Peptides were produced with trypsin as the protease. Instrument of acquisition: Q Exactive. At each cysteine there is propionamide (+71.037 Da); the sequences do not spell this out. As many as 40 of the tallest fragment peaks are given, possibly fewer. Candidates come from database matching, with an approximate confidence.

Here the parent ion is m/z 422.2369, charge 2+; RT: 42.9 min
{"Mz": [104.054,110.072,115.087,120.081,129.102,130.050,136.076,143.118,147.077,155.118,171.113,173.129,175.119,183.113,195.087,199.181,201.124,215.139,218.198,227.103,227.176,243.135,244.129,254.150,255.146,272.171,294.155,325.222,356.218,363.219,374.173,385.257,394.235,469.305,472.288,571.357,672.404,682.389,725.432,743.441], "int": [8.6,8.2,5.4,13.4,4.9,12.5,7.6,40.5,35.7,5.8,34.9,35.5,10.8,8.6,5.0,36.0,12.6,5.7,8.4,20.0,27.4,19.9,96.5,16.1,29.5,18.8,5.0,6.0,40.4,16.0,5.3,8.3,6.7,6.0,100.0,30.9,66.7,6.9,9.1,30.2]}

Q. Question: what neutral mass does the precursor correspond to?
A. Using (m/z − 1.00728) × 2, the mass is 842.459 Da.

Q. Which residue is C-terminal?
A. Glutamine (Q)

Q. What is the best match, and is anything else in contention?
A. LLELMPQ
Confidence: 0.98

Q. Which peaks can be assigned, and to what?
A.
* 104.05 = M immonium
* 130.05 = y_1-NH3
* 147.08 = y_1
* 199.18 = a_2
* 227.10 = y_2-NH3
* 227.18 = b_2
* 244.13 = y_2
* 356.22 = b_3
* 374.17 = ELM internal
* 469.31 = b_4

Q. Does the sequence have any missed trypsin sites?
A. None were missed.